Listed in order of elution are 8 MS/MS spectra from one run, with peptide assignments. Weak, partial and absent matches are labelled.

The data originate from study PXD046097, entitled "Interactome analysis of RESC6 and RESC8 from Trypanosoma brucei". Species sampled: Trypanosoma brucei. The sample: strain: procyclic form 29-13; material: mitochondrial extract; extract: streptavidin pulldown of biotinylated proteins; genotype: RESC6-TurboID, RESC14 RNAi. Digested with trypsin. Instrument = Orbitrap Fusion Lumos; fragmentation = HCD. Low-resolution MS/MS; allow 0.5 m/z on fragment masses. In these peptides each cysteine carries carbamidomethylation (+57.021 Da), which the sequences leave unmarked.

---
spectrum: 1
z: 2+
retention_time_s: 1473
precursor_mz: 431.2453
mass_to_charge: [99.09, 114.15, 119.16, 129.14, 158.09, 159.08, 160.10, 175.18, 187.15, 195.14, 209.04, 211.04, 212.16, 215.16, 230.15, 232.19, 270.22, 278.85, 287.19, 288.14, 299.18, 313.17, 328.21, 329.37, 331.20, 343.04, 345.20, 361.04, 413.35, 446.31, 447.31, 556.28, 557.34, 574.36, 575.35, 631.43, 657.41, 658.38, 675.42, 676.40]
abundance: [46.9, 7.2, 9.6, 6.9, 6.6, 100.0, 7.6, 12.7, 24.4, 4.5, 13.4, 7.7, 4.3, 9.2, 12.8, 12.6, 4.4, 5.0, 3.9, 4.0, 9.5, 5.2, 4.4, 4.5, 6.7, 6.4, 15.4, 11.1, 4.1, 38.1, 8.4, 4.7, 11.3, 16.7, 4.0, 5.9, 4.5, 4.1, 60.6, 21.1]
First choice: SVTQTIGR
How sure: near certain, 99%
Intensity explained: 66%; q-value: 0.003; Observed mass: 860.476 Da
What each peak is: a2+ 159.08; y6+ 675.42; y4+ 446.31; b2+ 187.15; y6+ M+1 676.40; y5+ 574.36; y3+ 345.20; y1+ 175.18; y2+ 232.19; y5-NH3+ 557.34; y2-NH3+ 215.16; y4+ M+1 447.31; y1-NH3+ 158.09; y5-H2O+ 556.28; y6-H2O+ 657.41; b3-H2O+ 270.22; y3-NH3+ 328.21; y5+ M+1 575.35; b3+ 288.14

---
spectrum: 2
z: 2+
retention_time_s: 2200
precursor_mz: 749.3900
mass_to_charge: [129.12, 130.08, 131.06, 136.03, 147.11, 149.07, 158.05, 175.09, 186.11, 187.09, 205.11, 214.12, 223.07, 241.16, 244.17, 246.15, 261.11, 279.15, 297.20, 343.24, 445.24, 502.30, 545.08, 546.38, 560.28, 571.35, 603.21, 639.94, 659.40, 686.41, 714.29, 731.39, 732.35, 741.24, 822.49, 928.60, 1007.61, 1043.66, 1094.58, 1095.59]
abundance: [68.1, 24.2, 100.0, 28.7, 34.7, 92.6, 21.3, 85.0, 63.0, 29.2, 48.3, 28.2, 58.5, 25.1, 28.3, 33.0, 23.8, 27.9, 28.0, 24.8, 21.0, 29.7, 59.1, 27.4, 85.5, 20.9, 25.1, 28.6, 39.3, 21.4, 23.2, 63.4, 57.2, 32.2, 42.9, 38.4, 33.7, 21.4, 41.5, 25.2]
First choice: no confident match
Observed mass: 1496.765 Da

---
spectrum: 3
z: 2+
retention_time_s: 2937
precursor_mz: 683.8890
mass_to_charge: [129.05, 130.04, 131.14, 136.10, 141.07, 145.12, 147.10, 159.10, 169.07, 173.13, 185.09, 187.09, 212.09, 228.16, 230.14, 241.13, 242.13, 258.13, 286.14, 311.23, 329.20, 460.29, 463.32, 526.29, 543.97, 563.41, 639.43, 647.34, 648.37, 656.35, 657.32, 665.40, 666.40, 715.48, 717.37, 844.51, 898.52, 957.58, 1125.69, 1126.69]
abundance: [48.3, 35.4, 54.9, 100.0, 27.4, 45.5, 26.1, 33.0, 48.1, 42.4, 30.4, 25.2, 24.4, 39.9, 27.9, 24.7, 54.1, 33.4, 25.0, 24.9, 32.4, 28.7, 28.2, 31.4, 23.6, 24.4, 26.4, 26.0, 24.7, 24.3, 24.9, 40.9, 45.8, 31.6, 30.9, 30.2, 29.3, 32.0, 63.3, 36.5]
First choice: LQPALEAALNQAK
How sure: very likely, 95%
Intensity explained: 28%; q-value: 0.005; Observed mass: 1365.763 Da
What each peak is: y11+ 1125.69; b2+ 242.13; y1-H2O+ 129.05; y11+ M+1 1126.69; y9+ 957.58; y7+ 715.48; y8+ 844.51; y4+ 460.29; y1+ 147.10; a3+ 311.23; y11++ 563.41

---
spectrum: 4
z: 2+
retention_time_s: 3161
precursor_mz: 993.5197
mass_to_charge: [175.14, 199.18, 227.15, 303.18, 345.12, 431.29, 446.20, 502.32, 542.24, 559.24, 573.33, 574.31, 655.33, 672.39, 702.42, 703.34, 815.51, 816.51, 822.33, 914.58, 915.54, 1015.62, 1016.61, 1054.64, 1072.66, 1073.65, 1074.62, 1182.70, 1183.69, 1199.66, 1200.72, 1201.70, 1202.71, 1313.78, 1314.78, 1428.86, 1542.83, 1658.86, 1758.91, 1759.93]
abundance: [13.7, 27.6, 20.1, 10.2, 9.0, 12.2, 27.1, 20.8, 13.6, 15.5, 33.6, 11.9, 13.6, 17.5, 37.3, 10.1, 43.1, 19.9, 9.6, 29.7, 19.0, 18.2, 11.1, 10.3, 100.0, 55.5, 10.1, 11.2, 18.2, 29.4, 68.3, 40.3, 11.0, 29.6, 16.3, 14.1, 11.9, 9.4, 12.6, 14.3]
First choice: none found
Observed mass: 1985.025 Da

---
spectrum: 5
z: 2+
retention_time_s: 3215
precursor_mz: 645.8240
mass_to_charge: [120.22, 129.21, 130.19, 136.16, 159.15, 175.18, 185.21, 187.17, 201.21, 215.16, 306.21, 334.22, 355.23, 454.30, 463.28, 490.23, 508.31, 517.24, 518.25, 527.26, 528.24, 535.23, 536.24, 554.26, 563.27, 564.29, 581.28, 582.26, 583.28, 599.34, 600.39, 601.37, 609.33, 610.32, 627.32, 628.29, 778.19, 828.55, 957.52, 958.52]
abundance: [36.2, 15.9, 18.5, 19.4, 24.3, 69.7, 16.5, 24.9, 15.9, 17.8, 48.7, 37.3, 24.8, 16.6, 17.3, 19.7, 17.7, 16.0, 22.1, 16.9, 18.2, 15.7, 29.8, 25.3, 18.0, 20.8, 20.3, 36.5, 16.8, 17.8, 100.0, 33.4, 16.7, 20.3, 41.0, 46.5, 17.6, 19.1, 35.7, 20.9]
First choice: FWELDPEQVK
How sure: toss-up, 60%
Runners-up: other [toss-up, 40%]
Observed mass: 1289.633 Da
What each peak is: y5+ 600.39; a2+ 306.21; b2+ 334.22; y8+ 957.52; y5+ M+1 601.37; imm W 159.15; y8+ M+1 958.52; y7+ 828.55; y1-NH3+ 130.19; b3+ 463.28; y1-H2O+ 129.21

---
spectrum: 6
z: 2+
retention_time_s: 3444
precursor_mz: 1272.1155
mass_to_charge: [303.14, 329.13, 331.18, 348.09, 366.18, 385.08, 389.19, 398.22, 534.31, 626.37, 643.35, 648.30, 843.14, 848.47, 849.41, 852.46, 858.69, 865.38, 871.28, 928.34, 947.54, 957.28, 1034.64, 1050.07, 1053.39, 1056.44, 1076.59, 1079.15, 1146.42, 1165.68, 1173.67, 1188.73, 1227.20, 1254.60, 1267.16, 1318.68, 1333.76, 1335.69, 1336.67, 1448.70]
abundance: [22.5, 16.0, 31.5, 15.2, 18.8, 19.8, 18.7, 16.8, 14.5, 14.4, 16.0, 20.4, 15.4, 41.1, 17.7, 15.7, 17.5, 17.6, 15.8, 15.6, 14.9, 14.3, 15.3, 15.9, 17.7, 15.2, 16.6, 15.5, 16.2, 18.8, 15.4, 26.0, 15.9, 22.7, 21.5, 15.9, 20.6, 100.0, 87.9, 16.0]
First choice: no reliable match
Observed mass: 2542.216 Da

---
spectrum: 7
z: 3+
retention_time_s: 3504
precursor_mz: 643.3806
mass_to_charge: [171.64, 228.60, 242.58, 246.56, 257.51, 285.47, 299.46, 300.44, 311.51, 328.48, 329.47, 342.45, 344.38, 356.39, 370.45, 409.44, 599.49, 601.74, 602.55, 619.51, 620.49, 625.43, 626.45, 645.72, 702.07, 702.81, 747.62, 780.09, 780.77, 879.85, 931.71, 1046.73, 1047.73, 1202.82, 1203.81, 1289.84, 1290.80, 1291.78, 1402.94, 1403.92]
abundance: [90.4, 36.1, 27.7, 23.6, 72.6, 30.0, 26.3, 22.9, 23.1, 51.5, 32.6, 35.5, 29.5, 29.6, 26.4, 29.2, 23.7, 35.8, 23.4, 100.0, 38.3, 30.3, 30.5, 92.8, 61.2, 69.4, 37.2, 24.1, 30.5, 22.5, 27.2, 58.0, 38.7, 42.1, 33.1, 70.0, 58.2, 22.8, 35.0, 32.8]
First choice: no reliable match
Observed mass: 1927.120 Da

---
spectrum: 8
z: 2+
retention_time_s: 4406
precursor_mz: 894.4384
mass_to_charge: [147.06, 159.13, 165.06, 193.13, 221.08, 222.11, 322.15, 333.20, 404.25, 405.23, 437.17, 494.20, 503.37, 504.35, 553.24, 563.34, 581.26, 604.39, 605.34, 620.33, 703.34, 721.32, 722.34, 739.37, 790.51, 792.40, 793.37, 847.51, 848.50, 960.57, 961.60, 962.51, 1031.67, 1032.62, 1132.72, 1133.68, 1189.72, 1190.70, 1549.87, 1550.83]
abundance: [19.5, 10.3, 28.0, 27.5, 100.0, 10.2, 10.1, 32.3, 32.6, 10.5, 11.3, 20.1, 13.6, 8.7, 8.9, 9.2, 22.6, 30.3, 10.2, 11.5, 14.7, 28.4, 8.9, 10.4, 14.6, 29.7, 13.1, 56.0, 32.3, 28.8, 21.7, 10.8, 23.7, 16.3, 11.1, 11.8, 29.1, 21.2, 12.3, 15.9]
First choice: unknown
Observed mass: 1786.862 Da